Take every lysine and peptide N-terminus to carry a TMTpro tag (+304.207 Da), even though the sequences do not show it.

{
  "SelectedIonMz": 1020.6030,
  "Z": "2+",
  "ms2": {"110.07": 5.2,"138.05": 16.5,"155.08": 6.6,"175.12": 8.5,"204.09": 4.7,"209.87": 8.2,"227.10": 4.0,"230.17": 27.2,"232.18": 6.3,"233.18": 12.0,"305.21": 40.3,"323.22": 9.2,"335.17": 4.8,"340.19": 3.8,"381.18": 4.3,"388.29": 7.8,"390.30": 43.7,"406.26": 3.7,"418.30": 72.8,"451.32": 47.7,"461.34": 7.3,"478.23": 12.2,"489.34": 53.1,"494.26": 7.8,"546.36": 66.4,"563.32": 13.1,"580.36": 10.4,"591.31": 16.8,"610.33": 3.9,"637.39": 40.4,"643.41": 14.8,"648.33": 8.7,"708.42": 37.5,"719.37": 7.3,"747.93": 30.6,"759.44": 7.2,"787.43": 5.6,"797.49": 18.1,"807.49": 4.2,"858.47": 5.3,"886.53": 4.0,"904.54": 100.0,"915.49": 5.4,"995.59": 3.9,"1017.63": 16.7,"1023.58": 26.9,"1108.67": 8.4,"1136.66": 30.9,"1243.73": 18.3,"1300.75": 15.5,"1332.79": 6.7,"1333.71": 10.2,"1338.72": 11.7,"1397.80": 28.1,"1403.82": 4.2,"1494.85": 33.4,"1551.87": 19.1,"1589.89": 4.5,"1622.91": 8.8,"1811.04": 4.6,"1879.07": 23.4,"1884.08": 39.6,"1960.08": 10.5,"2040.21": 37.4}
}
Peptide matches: {"LAGPPGPELPVAGEK": "99%"}
Modifications: only the fixed ones | Theoretical neutral mass: 2039.1912 Da | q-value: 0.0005 | Organism: Homo sapiens | Precursor neutral mass: 2039.191 Da
Matched peaks: 155.08 int(GP), 227.10 int(PE), 305.21 whole tag, 340.19 int(PEL), 381.18 int(PGPE), 390.30 a1, 418.30 b1, 451.32 y1, 461.34 a2, 478.23 int(PPGPE), 489.34 b2, 494.26 int(PGPEL), 546.36 b3, 580.36 y2, 591.31 int(PPGPEL), 637.39 y3, 643.41 b4, 708.42 y4, 747.93 y12^2, 797.49 b6, 807.49 y5, 886.53 y6-H2O, 904.54 y6, 995.59 a8, 1017.63 y7, 1023.58 b8, 1108.67 a9, 1136.66 b9, 1243.73 y9, 1300.75 y10, 1332.79 b11, 1397.80 y11, 1403.82 b12, 1494.85 y12, 1551.87 y13, 1589.89 b14, 1622.91 y14, 2040.21 precursor

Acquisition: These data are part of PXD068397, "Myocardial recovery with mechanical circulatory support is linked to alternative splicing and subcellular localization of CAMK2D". Sampled organism(s): Homo sapiens. Proteolysis was carried out with trypsin. Analysis was carried out on Q Exactive HF-X. Fragment m/z values are singly charged equivalents where a charge could be assigned, and as recorded otherwise.